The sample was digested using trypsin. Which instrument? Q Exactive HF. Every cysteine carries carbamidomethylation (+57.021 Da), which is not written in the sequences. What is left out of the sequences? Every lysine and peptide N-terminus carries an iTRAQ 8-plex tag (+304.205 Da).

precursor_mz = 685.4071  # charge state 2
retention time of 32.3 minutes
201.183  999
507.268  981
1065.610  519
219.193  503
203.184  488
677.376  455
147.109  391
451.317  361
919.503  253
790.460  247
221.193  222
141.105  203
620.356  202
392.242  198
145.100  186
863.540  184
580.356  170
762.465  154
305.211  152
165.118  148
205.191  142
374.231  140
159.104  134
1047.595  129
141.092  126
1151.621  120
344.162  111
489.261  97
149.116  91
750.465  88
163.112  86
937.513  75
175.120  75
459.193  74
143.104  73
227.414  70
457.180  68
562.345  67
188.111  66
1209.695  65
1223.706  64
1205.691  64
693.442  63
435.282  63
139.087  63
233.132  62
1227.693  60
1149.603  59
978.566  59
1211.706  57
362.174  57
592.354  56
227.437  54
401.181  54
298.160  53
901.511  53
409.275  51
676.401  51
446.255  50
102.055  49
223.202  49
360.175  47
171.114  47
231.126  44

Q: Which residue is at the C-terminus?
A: Lysine, i.e. K.

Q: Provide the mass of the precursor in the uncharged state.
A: M = (m/z − 1.00728) × 2 = 1368.800 Da.

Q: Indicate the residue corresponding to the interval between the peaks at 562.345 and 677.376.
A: The peaks are 115.031 apart, matching aspartate (D) with residue mass 115.027.

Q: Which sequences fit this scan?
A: SLGDLEK [90%]

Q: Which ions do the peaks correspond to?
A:
102.055,immonium E
305.211,intact tag
392.242,b1
451.317,y1
562.345,b3
580.356,y2
676.401,prec-H2O 2+
677.376,b4
693.442,y3
762.465,a5
790.460,b5
919.503,b6
978.566,y6

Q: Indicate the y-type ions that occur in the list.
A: y1, y2, y3 and y6.

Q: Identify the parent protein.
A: SWI/SNF related BAF chromatin remodeling complex subunit ATPase 2 (SMARCA2, A0A452G579), residues 1445 to 1451 (shared; other genes: 1).

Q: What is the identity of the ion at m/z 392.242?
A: The signal at m/z 392.242 corresponds to b1, namely the first residue (S), charge 1+.